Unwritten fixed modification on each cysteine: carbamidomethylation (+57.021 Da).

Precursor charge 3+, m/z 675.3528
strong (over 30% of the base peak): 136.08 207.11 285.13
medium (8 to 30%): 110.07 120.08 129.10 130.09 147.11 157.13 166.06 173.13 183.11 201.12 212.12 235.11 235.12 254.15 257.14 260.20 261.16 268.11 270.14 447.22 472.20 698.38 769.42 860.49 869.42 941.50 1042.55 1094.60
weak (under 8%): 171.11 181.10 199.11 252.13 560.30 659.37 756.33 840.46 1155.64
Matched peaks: 285.13 [b2], 110.07 [Imm-H], 147.11 [y1], 257.14 [a2], 129.10 [y1-H2O], 120.08 [Imm-F], 1042.55 [y10], 130.09 [y1-NH3], 270.14 [internal-PTA], 472.20 [internal-PTASD], 941.50 [y9], 698.38 [y6], 769.42 [y7], 869.42 [b8], 756.33 [b7], 252.13 [internal-PTA-H2O], 1155.64 [y11], 840.46 [y8]
Interpretation: FHPTASDLLTTAAHDLSVK
Estimated probability: 99%
Modified residues: none | Chemical formula: C90H142N24O29 | Mass error: -0.4 ppm | Matched intensity: 44% | Precursor neutral mass: 2023.037 Da | Order not shown by the fragments: F1-H2, P3-D7, H14-V18

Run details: Species listed for the study: Spodoptera frugiperda and Trichoplusia ni. The proteins were cleaved with trypsin. Fragment m/z values are singly charged equivalents where a charge could be assigned, and as recorded otherwise.